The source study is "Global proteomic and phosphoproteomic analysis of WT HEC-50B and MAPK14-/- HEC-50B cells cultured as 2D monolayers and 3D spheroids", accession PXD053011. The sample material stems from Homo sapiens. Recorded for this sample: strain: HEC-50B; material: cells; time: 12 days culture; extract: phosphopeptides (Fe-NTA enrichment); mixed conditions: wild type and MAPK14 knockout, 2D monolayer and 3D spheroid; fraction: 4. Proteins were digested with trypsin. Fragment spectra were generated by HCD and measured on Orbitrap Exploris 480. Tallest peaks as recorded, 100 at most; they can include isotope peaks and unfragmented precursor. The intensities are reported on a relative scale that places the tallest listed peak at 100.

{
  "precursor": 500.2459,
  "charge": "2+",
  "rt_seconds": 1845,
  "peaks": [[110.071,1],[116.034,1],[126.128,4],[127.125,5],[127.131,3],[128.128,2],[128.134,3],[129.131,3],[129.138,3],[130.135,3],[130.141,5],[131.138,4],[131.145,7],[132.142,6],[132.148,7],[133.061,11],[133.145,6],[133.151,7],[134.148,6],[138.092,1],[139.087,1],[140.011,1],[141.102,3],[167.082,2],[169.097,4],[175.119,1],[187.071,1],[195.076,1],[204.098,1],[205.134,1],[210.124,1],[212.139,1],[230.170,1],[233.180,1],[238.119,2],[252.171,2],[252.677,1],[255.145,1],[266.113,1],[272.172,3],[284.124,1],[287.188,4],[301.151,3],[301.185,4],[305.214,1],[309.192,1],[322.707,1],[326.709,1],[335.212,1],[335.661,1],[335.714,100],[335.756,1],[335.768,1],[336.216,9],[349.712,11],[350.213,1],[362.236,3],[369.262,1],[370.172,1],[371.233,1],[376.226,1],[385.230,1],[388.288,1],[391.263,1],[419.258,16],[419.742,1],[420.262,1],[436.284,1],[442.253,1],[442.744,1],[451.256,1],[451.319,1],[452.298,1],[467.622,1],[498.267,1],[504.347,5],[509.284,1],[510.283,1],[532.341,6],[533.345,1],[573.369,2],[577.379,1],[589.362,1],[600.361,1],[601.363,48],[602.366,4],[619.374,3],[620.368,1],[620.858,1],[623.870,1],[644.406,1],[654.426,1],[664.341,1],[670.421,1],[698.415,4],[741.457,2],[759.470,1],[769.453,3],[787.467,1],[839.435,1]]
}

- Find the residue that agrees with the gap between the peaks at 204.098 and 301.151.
  For a gap of 97.053, the match is proline (P), with residue mass 97.053.

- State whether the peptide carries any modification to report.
  The answer is yes: a TMTpro tag on the N-terminus and phosphorylation on S4.

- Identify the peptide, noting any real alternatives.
  [+304.2071]-GGLS[+79.9663]PAN (secure)

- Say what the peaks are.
  204.10,y2
301.15,y3
362.24,b1
419.26,b2
532.34,b3
116.03,y1-17
187.07,y2-17
284.12,y3-17
370.17,y4-98
601.36,b4-98
698.42,b5-98
769.45,b6-98
391.26,a2
504.35,a3
451.26,parent-98^2+
305.21,cleaved tag
126.13,reporter
127.13,reporter
127.13,reporter
128.13,reporter
128.13,reporter
129.13,reporter
129.14,reporter
130.14,reporter
130.14,reporter
131.14,reporter
131.15,reporter
132.14,reporter
132.15,reporter
133.15,reporter
133.15,reporter
134.15,reporter
420.26,b2 isotope
533.35,b3 isotope
602.37,b4-98 isotope

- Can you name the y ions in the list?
  y2 and y3.